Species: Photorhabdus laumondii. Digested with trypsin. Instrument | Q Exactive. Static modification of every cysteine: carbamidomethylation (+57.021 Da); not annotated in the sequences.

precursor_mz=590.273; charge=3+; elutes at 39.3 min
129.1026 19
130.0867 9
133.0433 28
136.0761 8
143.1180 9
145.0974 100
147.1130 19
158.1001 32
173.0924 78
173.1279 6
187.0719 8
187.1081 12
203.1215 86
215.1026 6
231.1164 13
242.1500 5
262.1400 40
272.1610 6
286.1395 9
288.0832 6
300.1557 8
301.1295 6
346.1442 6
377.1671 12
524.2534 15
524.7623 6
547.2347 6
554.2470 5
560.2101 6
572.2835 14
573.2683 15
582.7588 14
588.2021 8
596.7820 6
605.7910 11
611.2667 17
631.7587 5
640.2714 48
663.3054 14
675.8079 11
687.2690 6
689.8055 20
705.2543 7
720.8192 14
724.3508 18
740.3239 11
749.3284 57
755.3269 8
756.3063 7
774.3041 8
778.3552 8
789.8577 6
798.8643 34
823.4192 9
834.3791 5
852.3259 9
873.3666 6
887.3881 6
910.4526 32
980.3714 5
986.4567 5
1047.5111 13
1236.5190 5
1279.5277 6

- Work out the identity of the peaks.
  147.1130: y1, 262.1400: y2, 377.1671: y3, 611.2667: y5, 724.3508: y6, 823.4192: y7, 910.4526: y8, 1047.5111: y9, 605.7910: y10^2, 663.3054: y11^2, 720.8192: y12^2, 749.3284: y13^2, 798.8643: y14^2, 834.3791: y15^2, 173.0924: b2, 272.1610: b3, 129.1026: y1-H2O, 130.0867: y1-NH3, 596.7820: y10-H2O^2, 740.3239: y13-H2O^2, 789.8577: y14-H2O^2, 145.0974: a2, 187.1081: internal SV, 288.0832: internal GN[+0.9840]D, 301.1295: internal YH, 136.0761: immonium Y

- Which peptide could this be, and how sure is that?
  TAVGN[+0.9840]DYHSVLSFDDK
Est. probability: 98%

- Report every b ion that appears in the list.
  b2 and b3.

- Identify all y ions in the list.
  y1, y2, y3, y5, y6, y7, y8, y9, y10, y11, y12, y13, y14 and y15.

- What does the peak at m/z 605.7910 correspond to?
  The m/z 605.7910 peak is y10^2, meaning the last 10 residues (YHSVLSFDDK), charge 2+.

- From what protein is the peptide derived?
  Peptidase B (pepB, Q7N231), residues 312 to 327.